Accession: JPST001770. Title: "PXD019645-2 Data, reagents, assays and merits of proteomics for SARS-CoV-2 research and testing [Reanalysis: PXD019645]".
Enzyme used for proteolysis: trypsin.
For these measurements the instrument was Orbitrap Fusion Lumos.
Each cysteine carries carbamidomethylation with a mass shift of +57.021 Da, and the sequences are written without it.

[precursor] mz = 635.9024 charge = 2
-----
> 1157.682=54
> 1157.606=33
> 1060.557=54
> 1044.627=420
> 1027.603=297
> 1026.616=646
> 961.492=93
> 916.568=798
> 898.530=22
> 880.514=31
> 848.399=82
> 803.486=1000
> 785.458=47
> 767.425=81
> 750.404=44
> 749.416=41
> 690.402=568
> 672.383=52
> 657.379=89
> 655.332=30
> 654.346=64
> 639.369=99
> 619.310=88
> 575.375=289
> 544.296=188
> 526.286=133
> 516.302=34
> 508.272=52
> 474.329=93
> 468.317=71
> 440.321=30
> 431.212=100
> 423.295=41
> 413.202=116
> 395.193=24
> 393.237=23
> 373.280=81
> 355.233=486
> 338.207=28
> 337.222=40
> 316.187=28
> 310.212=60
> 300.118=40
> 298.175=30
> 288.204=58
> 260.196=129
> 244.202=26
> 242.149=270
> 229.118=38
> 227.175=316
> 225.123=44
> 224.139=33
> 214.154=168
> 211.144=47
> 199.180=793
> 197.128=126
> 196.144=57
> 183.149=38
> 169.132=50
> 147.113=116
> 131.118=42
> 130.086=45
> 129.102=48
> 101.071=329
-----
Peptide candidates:
  LLQIIDTTLLK	secure
Mods: none
Elemental formula: C59H107N13O17
Mass error: -0.4 ppm
Share of listed intensity explained: 77%
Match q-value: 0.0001
Precursor neutral mass: 1269.790 Da
Peak assignments:
| m/z | ion |
|---|---|
| 101.071 | imm. Q |
| 129.102 | y1-H2O |
| 130.086 | y1-NH3 |
| 147.113 | y1 |
| 199.180 | a2 |
| 214.154 | int. LQ-CO |
| 227.175 | b2 |
| 229.118 | int. ID |
| 242.149 | int. LQ |
| 260.196 | y2 |
| 298.175 | int. TTL-H2O |
| 316.187 | int. TTL |
| 337.222 | b3-H2O |
| 338.207 | b3-NH3 |
| 355.233 | b3 |
| 373.280 | y3 |
| 393.237 | y7-H2O++ |
| 431.212 | int. IDTT |
| 440.321 | a4 |
| 468.317 | b4 |
| 474.329 | y4 |
| 575.375 | y5 |
| 690.402 | y6 |
| 803.486 | y7 |
| 880.514 | b8-H2O |
| 898.530 | b8 |
| 916.568 | y8 |
| 1026.616 | y9-H2O |
| 1027.603 | y9-NH3 |
| 1044.627 | y9 |